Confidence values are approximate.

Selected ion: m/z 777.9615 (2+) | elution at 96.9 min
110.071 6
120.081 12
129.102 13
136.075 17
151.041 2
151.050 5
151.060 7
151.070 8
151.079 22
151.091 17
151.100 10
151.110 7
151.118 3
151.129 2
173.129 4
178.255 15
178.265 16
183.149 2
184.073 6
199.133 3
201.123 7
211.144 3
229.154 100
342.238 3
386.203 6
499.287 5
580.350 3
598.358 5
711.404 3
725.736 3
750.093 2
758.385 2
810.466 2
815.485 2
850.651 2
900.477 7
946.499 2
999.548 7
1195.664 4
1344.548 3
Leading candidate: SLGQIVSSQVLTLPL
P(correct): 99%
Competing matches: none
Modified residues: none | Theoretical neutral mass: 1553.9029 Da | Mass error: +3.6 ppm | Backbone bonds with an ion: 8 of 14 | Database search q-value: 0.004 | Protein: Copine-1 (CPNE1, Q99829)
Peaks accounted for:
110.071 6 unknown
120.081 12 unknown
129.102 13 unknown
136.075 17 unknown
151.041 2 unknown
151.050 5 unknown
151.060 7 unknown
151.070 8 unknown
151.079 22 unknown
151.091 17 unknown
151.100 10 unknown
151.110 7 unknown
151.118 3 unknown
151.129 2 unknown
173.129 4 a2
178.255 15 unknown
178.265 16 unknown
183.149 2 unknown
184.073 6 unknown
199.133 3 unknown
201.123 7 b2
211.144 3 y2-18
229.154 100 y2
342.238 3 y3
386.203 6 b4
499.287 5 b5
580.350 3 b6-18
598.358 5 b6
711.404 3 unknown
725.736 3 unknown
750.093 2 unknown
758.385 2 unknown
810.466 2 unknown
815.485 2 unknown
850.651 2 unknown
900.477 7 b9
946.499 2 unknown
999.548 7 b10
1195.664 4 b12-18
1344.548 3 unknown

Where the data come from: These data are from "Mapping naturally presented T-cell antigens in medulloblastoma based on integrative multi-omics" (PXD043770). Source species: Homo sapiens. There was no protease digestion in this experiment. How were the spectra acquired? On Orbitrap Fusion Lumos, using HCD.